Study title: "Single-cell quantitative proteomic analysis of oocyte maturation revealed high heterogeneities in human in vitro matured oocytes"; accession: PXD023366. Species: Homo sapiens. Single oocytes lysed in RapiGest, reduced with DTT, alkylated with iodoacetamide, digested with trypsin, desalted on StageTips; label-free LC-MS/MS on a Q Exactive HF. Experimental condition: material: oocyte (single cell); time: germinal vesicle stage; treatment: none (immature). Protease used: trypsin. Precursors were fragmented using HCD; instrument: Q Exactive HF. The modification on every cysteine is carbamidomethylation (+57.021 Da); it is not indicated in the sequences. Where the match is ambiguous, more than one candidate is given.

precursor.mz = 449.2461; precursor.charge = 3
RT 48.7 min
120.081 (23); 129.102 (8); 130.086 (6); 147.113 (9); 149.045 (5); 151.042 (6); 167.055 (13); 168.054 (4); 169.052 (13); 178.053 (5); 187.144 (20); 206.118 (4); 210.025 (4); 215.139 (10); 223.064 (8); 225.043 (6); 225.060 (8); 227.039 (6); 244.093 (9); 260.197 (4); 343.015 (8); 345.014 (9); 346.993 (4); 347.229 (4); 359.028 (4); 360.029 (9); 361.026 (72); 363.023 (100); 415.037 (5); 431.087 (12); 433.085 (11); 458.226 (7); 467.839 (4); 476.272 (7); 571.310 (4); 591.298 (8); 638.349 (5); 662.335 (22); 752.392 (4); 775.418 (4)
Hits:
1. TIDQLLADESLK: high
Formula: C58H100N14O22; Bonds covered: 9 of 11; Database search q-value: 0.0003; Protein match: Inactive protein-arginine deiminase type-6 (PADI6, Q6TGC4); Location: 545-556; Precursor neutral mass: 1344.716 Da; Residues the ladder does not order: T1-I2, D3-Q4
Peak assignments:
129.102  y1-H2O+
130.086  y1-NH3+
147.113  y1+
187.144  a2+
215.139  b2+
260.197  y2+
347.229  y3+
458.226  b4+
476.272  y4+
571.310  b5+
591.298  y5+
662.335  y6+
775.418  y7+